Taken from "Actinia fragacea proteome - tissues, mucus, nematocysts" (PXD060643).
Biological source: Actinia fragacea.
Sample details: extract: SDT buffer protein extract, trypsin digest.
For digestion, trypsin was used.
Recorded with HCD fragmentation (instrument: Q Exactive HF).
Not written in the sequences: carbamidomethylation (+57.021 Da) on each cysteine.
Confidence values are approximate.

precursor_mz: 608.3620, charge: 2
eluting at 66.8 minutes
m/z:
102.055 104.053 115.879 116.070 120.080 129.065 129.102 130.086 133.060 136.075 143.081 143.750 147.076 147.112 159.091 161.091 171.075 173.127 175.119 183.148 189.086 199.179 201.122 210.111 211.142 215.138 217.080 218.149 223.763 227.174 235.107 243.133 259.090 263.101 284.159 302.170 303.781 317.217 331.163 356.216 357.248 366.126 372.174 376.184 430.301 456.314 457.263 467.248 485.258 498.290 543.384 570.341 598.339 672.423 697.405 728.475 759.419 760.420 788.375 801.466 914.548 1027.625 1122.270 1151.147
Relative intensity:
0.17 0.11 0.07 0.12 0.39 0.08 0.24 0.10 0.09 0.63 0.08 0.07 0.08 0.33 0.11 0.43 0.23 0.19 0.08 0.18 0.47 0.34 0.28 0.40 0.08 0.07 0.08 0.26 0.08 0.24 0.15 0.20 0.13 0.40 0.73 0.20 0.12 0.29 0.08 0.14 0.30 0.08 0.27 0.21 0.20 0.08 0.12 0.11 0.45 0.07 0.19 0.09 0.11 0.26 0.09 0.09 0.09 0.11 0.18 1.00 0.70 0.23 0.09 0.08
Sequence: TSLLEEIIVAK
Conf.: high
Theoretical neutral mass: 1214.7122 Da | Mass error: -2.3 ppm | Intensity explained: 60% | Cleavages seen: 9 of 10 | Observed mass: 1214.709 Da
Assigned peaks: 147.112 = y1, 218.149 = y2, 317.217 = y3, 430.301 = y4, 543.384 = y5, 672.423 = y6, 801.466 = y7, 914.548 = y8, 1027.625 = y9, 189.086 = b2, 302.170 = b3, 129.102 = y1-H2O, 130.086 = y1-NH3, 201.122 = y2-NH3, 171.075 = b2-H2O, 284.159 = b3-H2O, 161.091 = a2, 199.179 = int. LL-CO, 215.138 = int. LE-CO, 227.174 = int. LL, 243.133 = int. LE, 259.090 = int. EE, 356.216 = int. LLE, 372.174 = int. LEE, 485.258 = int. LLEE, 102.055 = immonium E